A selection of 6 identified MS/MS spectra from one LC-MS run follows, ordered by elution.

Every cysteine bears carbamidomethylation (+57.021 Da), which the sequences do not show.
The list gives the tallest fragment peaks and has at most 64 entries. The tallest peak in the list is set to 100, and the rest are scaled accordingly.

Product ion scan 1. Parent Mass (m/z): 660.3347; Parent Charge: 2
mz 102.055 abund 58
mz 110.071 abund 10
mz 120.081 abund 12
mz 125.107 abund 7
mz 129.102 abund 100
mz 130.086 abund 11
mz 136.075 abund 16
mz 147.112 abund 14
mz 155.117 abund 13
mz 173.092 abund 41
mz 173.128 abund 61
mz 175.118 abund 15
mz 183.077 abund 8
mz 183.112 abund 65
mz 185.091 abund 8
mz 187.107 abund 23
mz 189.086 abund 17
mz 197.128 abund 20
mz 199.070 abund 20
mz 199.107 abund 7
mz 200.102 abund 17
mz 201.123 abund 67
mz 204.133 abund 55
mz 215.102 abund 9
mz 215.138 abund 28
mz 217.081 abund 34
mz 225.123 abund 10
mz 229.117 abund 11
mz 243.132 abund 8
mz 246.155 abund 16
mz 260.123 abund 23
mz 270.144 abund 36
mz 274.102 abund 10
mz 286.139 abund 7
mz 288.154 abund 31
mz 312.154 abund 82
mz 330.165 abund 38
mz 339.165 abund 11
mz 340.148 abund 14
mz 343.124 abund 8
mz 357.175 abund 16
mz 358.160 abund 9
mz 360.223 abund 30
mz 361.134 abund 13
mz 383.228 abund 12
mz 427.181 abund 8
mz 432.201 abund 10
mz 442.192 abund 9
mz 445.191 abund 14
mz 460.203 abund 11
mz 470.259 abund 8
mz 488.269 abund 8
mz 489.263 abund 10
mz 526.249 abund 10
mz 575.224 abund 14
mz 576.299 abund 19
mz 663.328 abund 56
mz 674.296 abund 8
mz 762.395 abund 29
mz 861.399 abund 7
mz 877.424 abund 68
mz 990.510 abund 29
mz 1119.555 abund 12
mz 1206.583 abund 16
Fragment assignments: 102.055 -> imm(E), 173.128 -> a2, 183.112 -> b2-H2O, 187.107 -> y2-NH3, 189.086 -> int. SE-CO, 199.070 -> int. SE-H2O, 201.123 -> b2, 204.133 -> y2, 215.102 -> int. DV, 215.138 -> int. EI-CO, 217.081 -> int. SE, 225.123 -> int. EI-H2O, 229.117 -> int. ID, 243.132 -> int. EI, 274.102 -> int. SEG, 286.139 -> int. EGV, 312.154 -> b3-H2O, 330.165 -> b3, 340.148 -> int. EID-H2O, 358.160 -> int. EID, 360.223 -> y4, 361.134 -> int. SSEG, 445.191 -> int. SEID, 489.263 -> y5, 576.299 -> y6, 663.328 -> y7, 762.395 -> y8, 877.424 -> y9, 990.510 -> y10, 1119.555 -> y11, 1206.583 -> y12
Call: LSEIDVSSEGVKG (confident, 99%)

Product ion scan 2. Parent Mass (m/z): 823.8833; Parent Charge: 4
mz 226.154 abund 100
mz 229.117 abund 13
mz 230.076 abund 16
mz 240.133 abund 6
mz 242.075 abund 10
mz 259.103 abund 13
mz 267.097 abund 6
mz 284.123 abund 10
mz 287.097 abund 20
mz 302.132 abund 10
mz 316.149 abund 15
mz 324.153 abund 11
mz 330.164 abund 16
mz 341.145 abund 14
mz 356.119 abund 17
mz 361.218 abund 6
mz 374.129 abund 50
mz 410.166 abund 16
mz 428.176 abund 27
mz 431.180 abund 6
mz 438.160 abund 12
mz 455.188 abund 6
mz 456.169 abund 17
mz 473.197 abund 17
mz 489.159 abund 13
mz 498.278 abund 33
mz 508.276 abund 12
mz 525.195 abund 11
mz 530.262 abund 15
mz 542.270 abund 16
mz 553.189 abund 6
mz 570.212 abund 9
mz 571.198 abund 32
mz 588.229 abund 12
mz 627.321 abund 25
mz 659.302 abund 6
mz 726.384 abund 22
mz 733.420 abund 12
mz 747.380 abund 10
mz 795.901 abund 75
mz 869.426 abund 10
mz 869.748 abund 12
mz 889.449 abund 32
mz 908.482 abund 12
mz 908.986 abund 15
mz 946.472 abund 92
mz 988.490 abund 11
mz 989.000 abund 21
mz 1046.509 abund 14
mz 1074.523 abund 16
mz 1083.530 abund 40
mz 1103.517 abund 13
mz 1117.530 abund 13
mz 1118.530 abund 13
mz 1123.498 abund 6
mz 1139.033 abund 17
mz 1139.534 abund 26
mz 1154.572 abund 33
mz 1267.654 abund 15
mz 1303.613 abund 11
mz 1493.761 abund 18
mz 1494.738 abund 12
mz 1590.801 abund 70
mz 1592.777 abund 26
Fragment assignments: 226.154 -> int. PK, 229.117 -> int. DI, 230.076 -> int. ND, 259.103 -> int. SGN, 287.097 -> int. GND, 316.149 -> int. DVT, 324.153 -> int. PPE, 330.164 -> int. TDI, 361.218 -> y3, 374.129 -> int. SGND, 431.180 -> int. DVTD, 498.278 -> y4, 508.276 -> int. PPEIA, 542.270 -> y9²⁺, 627.321 -> y5, 726.384 -> y6, 747.380 -> y13²⁺, 795.901 -> y14²⁺, 889.449 -> y7, 908.482 -> y16²⁺, 908.986 -> y16²⁺ 13C, 946.472 -> y8, 988.490 -> y17²⁺, 989.000 -> y17²⁺ 13C, 1074.523 -> y19²⁺, 1083.530 -> y9, 1123.498 -> y20-NH3²⁺, 1154.572 -> y10, 1267.654 -> y11, 1493.761 -> y13, 1590.801 -> y14
Call: [Acetyl]-DSGNDVTDIADDGCPKPPEIAHGYVEHSVR (probable, 85%); else something else (unlikely, 15%)

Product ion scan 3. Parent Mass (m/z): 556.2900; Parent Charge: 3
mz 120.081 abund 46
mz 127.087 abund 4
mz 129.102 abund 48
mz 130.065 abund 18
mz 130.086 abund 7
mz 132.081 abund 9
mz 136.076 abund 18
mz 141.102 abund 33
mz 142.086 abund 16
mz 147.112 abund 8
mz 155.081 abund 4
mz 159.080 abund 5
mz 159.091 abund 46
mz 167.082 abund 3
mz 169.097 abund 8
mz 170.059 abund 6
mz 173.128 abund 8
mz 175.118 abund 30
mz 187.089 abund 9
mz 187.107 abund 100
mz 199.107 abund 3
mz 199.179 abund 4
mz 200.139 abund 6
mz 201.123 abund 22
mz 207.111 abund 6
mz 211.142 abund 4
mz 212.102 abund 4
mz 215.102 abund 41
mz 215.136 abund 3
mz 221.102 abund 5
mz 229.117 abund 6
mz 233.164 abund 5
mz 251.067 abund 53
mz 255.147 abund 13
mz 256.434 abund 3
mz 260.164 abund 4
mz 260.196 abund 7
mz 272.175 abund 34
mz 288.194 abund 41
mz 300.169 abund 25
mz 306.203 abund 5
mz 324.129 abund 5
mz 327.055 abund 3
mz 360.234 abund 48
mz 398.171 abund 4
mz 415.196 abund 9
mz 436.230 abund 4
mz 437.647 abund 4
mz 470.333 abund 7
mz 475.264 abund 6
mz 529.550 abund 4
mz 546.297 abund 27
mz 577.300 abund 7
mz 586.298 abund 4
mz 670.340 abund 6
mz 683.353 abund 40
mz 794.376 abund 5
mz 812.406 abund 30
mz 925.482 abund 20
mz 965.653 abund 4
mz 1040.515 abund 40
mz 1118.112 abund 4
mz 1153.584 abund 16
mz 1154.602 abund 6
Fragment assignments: 159.091 -> imm(W), 175.118 -> y1, 187.107 -> a2, 201.123 -> int. LD-CO, 215.102 -> b2, 229.117 -> int. LD, 272.175 -> int. IW-CO, 300.169 -> int. IW, 324.129 -> int. HAD, 360.234 -> y3, 415.196 -> int. WLD, 475.264 -> y4, 546.297 -> y5, 577.300 -> y10²⁺, 670.340 -> y11²⁺, 683.353 -> y6, 812.406 -> y7, 925.482 -> y8, 1040.515 -> y9, 1153.584 -> y10
Call: DVIWLDIEHADGKR (confident, 99%)

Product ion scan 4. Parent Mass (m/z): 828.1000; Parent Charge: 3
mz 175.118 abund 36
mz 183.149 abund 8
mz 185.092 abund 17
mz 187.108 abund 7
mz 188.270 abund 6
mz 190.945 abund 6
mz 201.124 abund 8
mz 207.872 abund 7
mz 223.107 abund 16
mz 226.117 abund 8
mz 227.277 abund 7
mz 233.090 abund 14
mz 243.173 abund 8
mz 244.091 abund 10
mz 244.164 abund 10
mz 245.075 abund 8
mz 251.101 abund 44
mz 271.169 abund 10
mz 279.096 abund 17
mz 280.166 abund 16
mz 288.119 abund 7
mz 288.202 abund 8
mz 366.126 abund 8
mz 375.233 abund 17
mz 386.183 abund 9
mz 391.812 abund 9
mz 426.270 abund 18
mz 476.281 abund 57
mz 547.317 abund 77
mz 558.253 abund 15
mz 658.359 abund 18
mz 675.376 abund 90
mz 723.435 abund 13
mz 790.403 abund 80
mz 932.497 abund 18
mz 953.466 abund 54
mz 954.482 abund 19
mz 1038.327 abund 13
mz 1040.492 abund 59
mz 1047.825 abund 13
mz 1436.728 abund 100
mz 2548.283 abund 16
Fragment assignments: 175.118 -> y1, 185.092 -> int. PS, 187.108 -> a2, 201.124 -> int. SL, 223.107 -> int. SY-CO, 233.090 -> int. SY-H2O, 244.091 -> int. DQ, 251.101 -> int. SY, 279.096 -> int. YD, 288.202 -> y2, 366.126 -> int. SYD, 375.233 -> y3, 426.270 -> int. PSLK, 476.281 -> y4, 547.317 -> y5, 675.376 -> y6, 790.403 -> y7, 953.466 -> y8, 1040.492 -> y9, 1436.728 -> y13
Call: [Acetyl]-TAKYDPSLKPLSVSYDQATSLR (probable, 90%)

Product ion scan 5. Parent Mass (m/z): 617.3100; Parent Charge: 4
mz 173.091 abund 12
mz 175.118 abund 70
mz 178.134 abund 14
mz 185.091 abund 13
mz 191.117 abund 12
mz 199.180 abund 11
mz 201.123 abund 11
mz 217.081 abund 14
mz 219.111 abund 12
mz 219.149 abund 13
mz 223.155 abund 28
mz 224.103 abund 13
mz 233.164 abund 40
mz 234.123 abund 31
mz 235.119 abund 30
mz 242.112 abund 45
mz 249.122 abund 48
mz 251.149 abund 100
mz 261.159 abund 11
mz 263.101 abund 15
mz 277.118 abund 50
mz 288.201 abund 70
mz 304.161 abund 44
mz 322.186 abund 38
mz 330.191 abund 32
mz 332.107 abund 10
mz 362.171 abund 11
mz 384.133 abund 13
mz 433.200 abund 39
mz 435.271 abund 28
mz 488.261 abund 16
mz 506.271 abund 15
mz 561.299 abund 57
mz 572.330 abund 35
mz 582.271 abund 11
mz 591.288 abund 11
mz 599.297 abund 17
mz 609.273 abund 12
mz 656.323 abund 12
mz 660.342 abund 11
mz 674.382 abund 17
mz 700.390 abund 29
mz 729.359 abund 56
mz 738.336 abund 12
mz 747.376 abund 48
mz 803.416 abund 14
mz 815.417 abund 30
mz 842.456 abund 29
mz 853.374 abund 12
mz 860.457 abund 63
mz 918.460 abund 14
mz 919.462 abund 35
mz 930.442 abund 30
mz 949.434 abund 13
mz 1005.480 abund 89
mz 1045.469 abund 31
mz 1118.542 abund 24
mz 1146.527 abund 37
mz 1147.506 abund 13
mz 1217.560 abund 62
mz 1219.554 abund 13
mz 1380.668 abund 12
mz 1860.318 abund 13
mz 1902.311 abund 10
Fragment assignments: 173.091 -> int. AT, 175.118 -> y1, 201.123 -> int. LS, 217.081 -> int. TD, 223.155 -> int. HL-CO, 224.103 -> int. PGS-H2O, 233.164 -> int. IF-CO, 235.119 -> b2, 242.112 -> int. PGS, 249.122 -> int. FE-CO, 251.149 -> int. HL, 261.159 -> int. IF, 277.118 -> int. FE, 322.186 -> y2, 330.191 -> b3-H2O, 332.107 -> int. TDD, 435.271 -> y3, 488.261 -> b5-H2O, 506.271 -> b5, 572.330 -> y4, 609.273 -> y10²⁺, 660.342 -> b7, 700.390 -> y5, 729.359 -> b8-H2O, 738.336 -> y12-H2O²⁺, 747.376 -> b8, 815.417 -> y6, 842.456 -> b9-H2O, 860.457 -> b9, 930.442 -> y7, 1045.469 -> y8, 1146.527 -> y9, 1217.560 -> y10
Call: HPLSAPGSLIFEATDDDQHLFR (probable, 90%)

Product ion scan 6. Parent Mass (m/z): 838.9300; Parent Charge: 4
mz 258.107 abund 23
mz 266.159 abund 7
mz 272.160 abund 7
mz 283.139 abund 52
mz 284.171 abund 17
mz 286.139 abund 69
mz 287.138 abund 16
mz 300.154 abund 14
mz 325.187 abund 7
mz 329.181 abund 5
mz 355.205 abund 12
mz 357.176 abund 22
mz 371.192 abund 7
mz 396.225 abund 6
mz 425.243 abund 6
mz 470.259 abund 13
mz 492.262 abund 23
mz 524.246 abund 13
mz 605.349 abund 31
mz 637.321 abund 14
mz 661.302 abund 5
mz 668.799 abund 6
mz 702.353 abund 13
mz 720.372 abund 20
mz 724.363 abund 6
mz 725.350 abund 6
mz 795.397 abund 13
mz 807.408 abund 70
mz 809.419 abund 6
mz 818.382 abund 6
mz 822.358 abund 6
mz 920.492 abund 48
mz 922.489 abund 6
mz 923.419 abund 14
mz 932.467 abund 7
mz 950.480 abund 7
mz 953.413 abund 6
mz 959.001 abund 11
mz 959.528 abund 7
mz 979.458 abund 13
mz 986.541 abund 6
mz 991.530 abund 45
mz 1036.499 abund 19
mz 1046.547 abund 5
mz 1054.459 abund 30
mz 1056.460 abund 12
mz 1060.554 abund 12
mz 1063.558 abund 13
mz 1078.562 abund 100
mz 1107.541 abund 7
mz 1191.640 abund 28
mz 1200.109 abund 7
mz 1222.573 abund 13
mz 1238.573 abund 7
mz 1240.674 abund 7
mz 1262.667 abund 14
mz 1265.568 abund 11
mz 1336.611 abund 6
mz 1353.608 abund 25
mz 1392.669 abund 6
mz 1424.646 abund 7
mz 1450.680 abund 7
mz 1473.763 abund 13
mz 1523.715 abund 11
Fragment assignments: 258.107 -> int. ADA, 266.159 -> y2-H2O, 272.160 -> int. ALS, 283.139 -> int. PNA, 284.171 -> y2, 286.139 -> int. VAD, 300.154 -> int. DAL, 329.181 -> int. LTN, 355.205 -> y3, 357.176 -> int. VADA, 371.192 -> int. ADAL, 396.225 -> int. PNAL, 492.262 -> y4, 605.349 -> y5, 702.353 -> y6-H2O, 720.372 -> y6, 807.408 -> y7, 920.492 -> y8, 991.530 -> y9, 1060.554 -> y10-H2O, 1078.562 -> y10, 1191.640 -> y11, 1262.667 -> y12, 1473.763 -> y14
Call: [Carbamyl]-GKKVADALTNAVAHVDDMPNALSALSDLHAHK (probable, 90%)

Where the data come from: The sample analysed here came from Homo sapiens. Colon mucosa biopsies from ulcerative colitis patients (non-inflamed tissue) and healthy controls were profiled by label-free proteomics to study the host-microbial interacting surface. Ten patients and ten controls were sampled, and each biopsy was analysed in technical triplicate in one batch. Recorded for this sample: material: colon mucosa biopsy (sigmoid); clinical group: ulcerative colitis (non-inflamed tissue); method: nanoLC C18, Q Exactive Plus, positive DDA, label-free. These are HCD spectra.